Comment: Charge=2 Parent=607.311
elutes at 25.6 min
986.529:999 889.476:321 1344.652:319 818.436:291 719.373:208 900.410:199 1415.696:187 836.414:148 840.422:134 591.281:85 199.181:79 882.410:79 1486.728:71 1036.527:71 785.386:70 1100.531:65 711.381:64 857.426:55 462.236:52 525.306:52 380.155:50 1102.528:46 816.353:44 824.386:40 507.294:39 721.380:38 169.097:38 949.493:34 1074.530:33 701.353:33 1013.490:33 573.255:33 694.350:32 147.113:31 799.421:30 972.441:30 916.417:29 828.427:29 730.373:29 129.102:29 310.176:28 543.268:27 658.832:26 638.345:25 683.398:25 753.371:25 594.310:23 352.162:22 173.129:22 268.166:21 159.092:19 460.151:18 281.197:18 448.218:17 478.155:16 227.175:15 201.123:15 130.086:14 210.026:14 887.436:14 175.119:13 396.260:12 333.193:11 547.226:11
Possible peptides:
1. LSIDM(ox)NTIYK 0.90
Mods: oxidation on M5
Formula: C53H88N12O18S
Theoretical neutral mass: 1212.6060 Da
Explained intensity: 18%
Backbone bonds with an ion: 7 of 9
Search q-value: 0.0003
Source protein: Plasma membrane ATPase (PMA2, Q93Z22)
Species: Chlamydomonas reinhardtii
Neutral mass: 1212.607 Da
Stretches of unproven order: N6-I8
Assignments:
| m/z | ion |
|---|---|
| 147.113 | y1 |
| 310.176 | y2 |
| 638.345 | y5 |
| 785.386 | y6 |
| 900.410 | y7 |
| 1013.490 | y8 |
| 1100.531 | y9 |
| 201.123 | b2 |
| 129.102 | y1-H2O |
| 130.086 | y1-NH3 |
| 836.414 | y7-CH4SO |
| 882.410 | y7-H2O |
| 949.493 | y8-CH4SO |
| 1036.527 | y9-CH4SO |
| 173.129 | a2 |
Probable second peptide in the scan: LIPAVKEWEK [z=2] - b2 227.175, y3 462.236, y4 591.281, y5 719.373, y6 818.436, y7 889.476, y8 986.529

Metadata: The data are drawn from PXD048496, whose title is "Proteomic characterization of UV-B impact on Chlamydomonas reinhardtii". The sample originates from Chlamydomonas reinhardtii. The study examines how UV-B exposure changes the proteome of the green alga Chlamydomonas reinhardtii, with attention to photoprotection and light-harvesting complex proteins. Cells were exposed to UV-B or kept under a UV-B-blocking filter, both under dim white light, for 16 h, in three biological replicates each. Conditions of this sample: material: cells, membrane-enriched pellet; treatment: UV-B; time: 16 h; medium: High Salt Medium. Enzymatic digestion was performed using trypsin. Instrument | Q Exactive HF.